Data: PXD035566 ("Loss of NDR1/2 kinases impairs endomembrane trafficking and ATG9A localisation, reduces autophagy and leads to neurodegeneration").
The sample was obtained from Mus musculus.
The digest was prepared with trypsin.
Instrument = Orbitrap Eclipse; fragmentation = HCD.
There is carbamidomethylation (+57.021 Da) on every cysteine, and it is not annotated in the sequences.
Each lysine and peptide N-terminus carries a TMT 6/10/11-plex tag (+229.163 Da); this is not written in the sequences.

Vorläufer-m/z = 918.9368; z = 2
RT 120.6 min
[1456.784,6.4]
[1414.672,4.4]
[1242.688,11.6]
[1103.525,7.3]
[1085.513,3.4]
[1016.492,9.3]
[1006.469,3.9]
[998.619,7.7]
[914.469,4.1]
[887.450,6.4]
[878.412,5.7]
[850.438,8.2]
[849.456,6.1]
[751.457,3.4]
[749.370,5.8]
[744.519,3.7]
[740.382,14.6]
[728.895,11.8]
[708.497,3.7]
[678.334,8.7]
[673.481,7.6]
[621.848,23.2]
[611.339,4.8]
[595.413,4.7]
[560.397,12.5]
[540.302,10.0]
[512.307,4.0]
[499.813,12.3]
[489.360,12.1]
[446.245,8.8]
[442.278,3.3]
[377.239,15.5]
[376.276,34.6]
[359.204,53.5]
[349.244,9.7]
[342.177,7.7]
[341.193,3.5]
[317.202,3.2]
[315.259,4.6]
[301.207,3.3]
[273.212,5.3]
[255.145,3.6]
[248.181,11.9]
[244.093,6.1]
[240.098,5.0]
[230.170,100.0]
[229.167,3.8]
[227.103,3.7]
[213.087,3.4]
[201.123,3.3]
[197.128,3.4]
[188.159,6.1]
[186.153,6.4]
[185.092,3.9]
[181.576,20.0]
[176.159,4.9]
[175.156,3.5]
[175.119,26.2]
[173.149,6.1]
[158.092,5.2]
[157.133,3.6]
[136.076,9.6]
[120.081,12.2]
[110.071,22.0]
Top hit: FYAEFESLM(+15.99)DPSR
Match probability: 0.99
PTMs: oxidation on M9 | Formula: C80[13C]4H122N17[15N]O26S | Calculated mass: 1835.8603 Da | Precursor mass error: -0.7 ppm | Matched intensity: 47% | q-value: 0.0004 | Source protein: Rap guanine nucleotide exchange factor 4 (Rapgef4, Q9EQZ6) | Protein's organism: Mus musculus | Measured neutral mass: 1835.859 Da | Order not fixed by the main ion series: L8-D10, P11-S12
Assignments:
[1456.784,6.4] n/a
[1414.672,4.4] b10-CH4SO
[1242.688,11.6] n/a
[1103.525,7.3] b7
[1085.513,3.4] b7-H2O
[1016.492,9.3] b6
[1006.469,3.9] n/a
[998.619,7.7] n/a
[914.469,4.1] n/a
[887.450,6.4] b5
[878.412,5.7] n/a
[850.438,8.2] n/a
[849.456,6.1] n/a
[751.457,3.4] n/a
[749.370,5.8] n/a
[744.519,3.7] n/a
[740.382,14.6] b4
[728.895,11.8] n/a
[708.497,3.7] n/a
[678.334,8.7] n/a
[673.481,7.6] n/a
[621.848,23.2] n/a
[611.339,4.8] b3
[595.413,4.7] n/a
[560.397,12.5] n/a
[540.302,10.0] b2
[512.307,4.0] a2
[499.813,12.3] n/a
[489.360,12.1] n/a
[446.245,8.8] n/a
[442.278,3.3] n/a
[377.239,15.5] b1
[376.276,34.6] n/a
[359.204,53.5] y3
[349.244,9.7] a1
[342.177,7.7] y3-NH3
[341.193,3.5] y3-H2O
[317.202,3.2] n/a
[315.259,4.6] n/a
[301.207,3.3] n/a
[273.212,5.3] n/a
[255.145,3.6] n/a
[248.181,11.9] n/a
[244.093,6.1] n/a
[240.098,5.0] n/a
[230.170,100.0] whole tag
[229.167,3.8] n/a
[227.103,3.7] n/a
[213.087,3.4] n/a
[201.123,3.3] n/a
[197.128,3.4] n/a
[188.159,6.1] n/a
[186.153,6.4] n/a
[185.092,3.9] n/a
[181.576,20.0] n/a
[176.159,4.9] n/a
[175.156,3.5] n/a
[175.119,26.2] y1
[173.149,6.1] n/a
[158.092,5.2] y1-NH3
[157.133,3.6] n/a
[136.076,9.6] imm(Y)
[120.081,12.2] imm(F)
[110.071,22.0] n/a